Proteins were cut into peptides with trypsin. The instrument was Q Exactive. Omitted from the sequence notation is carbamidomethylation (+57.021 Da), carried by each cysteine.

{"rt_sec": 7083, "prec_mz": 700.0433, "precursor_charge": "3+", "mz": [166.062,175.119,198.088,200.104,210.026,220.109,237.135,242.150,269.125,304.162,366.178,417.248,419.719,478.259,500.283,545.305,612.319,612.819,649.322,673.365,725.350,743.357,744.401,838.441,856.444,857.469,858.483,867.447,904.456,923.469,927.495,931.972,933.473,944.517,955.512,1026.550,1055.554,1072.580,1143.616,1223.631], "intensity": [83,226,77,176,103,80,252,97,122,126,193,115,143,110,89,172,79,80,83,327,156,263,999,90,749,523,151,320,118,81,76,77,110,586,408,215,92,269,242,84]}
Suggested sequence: KPETDATLVAQSIAQQLER (confidence 0.99)
Chemical formula: C89H152N26O32
Calculated monoisotopic mass: 2097.1066 Da
Mass error: +0.7 ppm
Intensity explained: 69%
Stretches of unproven order: K1-T7, S12-I13
Peak identities:
- y1, 175.119
- internal-AQ, 200.104
- internal-QL, 242.150
- y2, 304.162
- y3, 417.248
- b8-18^2, 419.719
- b9^2, 478.259
- y4, 545.305
- b12-18^2, 612.319
- b12-18^2+i, 612.819
- y5, 673.365
- b7-18, 725.350
- b7, 743.357
- y6, 744.401
- b8, 856.444
- y8-17, 927.495
- y8, 944.517
- b9, 955.512
- b10, 1026.550
- y9-17, 1055.554
- y9, 1072.580
- y10, 1143.616
- b12-18, 1223.631